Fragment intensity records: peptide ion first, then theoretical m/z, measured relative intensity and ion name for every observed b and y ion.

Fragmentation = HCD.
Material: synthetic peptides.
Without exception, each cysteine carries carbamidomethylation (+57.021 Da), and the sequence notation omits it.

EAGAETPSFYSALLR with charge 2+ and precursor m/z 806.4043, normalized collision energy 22
175.119 59 y1
201.087 50 b2
258.108 119 b3
288.203 54 y2
329.146 172 b4
401.287 41 y3
458.188 210 b5
472.324 31 y4
527.290 105 y9^2
559.236 368 b6
559.356 87 y5
577.814 116 y10^2
642.335 14 y11^2
656.289 10 b7
677.854 14 y12^2
706.364 94 y13^2
722.420 110 y6
741.883 19 y14^2
743.321 11 b8
869.488 34 y7
890.389 22 b9
956.520 39 y8
1053.573 999 y9
1140.484 5 b11
1154.620 312 y10
1211.521 5 b12
1283.663 148 y11
1324.606 9 b13
1354.700 16 y12
1411.722 19 y13
1437.690 8 b14

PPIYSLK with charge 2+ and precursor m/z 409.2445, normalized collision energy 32
147.113 320 y1
195.113 41 b2
260.197 116 y2
308.197 106 b3
347.229 244 y3
360.718 491 y6^2
471.260 114 b4
510.292 573 y4
558.292 228 b5
623.376 302 y5
671.376 34 b6
720.429 999 y6

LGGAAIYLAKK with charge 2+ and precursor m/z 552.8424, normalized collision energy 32
147.113 231 y1
171.113 439 b2
228.134 525 b3
275.208 220 y2
299.171 208 b4
346.245 224 y3
368.242 33 y6^2
370.208 327 b5
403.760 117 y7^2
439.279 107 y8^2
459.329 198 y4
467.790 394 y9^2
479.790 6 b10^2
483.293 78 b6
496.300 684 y10^2
622.392 755 y5
646.356 118 b7
735.476 564 y6
759.440 27 b8
806.513 746 y7
830.477 20 b9
877.551 140 y8
934.572 486 y9
958.572 15 b10
991.594 999 y10

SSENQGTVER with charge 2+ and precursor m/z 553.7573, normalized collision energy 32
175.071 100 b2
175.119 273 y1
304.162 176 y2
403.230 215 y3
504.278 152 y4
561.299 999 y5
689.358 385 y6
803.401 491 y7
932.443 181 y8

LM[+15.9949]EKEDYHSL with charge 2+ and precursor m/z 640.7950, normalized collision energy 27
110.071 251 imm(H)
219.134 308 y2
261.127 302 b2
356.193 433 y3
519.256 365 y4
531.732 956 b8^2
575.248 999 b9^2
584.253 852 y9^2
762.334 482 b6
763.326 390 y6
925.397 445 b7
1020.463 694 y8
1062.456 162 b8

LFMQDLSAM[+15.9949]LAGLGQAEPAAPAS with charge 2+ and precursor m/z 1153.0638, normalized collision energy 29
177.087 37 y2
261.160 41 b2
274.140 999 y3
345.177 170 y4
513.267 419 y6
635.286 41 b5
642.309 22 y7
748.370 41 b6
898.427 14 y10
906.439 16 b8
1053.474 67 b9
1166.558 23 b10
1237.596 61 b11
1407.701 18 b13

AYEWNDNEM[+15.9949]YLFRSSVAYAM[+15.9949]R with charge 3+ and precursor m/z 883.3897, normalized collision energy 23
235.108 485 b2
364.150 526 b3
528.766 74 y9^2
602.301 106 y10^2
627.292 245 y5
658.843 60 y11^2
726.360 78 y6
740.374 229 y12^2
813.892 181 y13^2
878.413 310 y14^2
935.435 334 y15^2
992.948 587 y16^2
1049.970 999 y17^2
1143.009 782 y18^2
1207.531 304 y19^2

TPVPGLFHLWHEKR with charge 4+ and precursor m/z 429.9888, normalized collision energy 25
175.119 22 y1
199.108 54 b2
216.632 3 y3^2
285.161 11 y4^2
298.176 32 b3
303.214 31 y2
335.851 23 y7^3
378.201 18 y5^2
384.874 12 y8^3
422.568 3 y9^3
425.235 6 b8^2
429.233 1 b11^3
432.257 23 y3
434.743 41 y6^2
441.575 12 y10^3
452.250 11 b5
472.247 2 b12^3
473.926 999 y11^3
503.272 64 y7^2
506.949 80 y12^3
539.300 25 y13^3
565.334 14 b6
569.315 24 y4
576.807 47 y8^2
633.349 19 y9^2
661.859 90 y10^2
710.386 284 y11^2
712.403 4 b7
755.395 24 y5
759.920 6 y12^2
868.479 8 y6
1005.538 3 y7
1148.625 1 b10

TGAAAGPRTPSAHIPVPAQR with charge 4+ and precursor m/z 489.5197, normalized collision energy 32
159.076 161 b2
175.119 34 y1
230.114 69 b3
236.137 38 y4^2
301.151 20 b4
303.178 7 y2
334.198 46 y6^2
372.188 9 b5
374.215 15 y3
390.740 13 y7^2
392.535 41 b13^3
471.267 316 y4
484.251 27 b11^2
519.770 20 b12^2
552.309 13 y16^3
570.336 27 y5
575.988 10 y17^3
588.299 60 b13^2
594.320 55 b19^3
599.667 10 y18^3
618.675 20 y19^3
667.389 999 y6
682.363 13 b8
780.473 41 y7
880.464 84 b10
967.496 8 b11
1038.533 87 b12

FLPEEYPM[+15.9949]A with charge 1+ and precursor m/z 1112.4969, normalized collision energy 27
237.090 33 y2
261.160 10 b2
334.143 999 y3
358.213 6 b3
487.255 11 b4
497.206 192 y4
616.298 66 b5
626.249 14 y5
779.361 172 b6
852.344 341 y7
876.414 13 b7
965.428 9 y8
1023.449 8 b8

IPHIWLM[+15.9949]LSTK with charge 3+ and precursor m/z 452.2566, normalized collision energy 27
147.113 74 y1
211.144 37 b2
224.642 18 y4^2
231.147 2 b4^2
248.160 95 y2
298.160 40 y5^2
324.187 98 b5^2
335.193 221 y3
348.203 197 b3
354.702 46 y6^2
380.729 26 b6^2
447.741 25 y7^2
448.277 342 y4
454.247 57 b7^2
461.287 74 b4
504.283 14 y8^2
510.789 2 b8^2
554.305 5 b9^2
572.813 230 y9^2
595.312 334 y5
621.339 999 y10^2
647.366 247 b5
708.396 116 y6
760.450 103 b6
894.475 143 y7
907.486 41 b7
1007.559 142 y8
1144.618 6 y9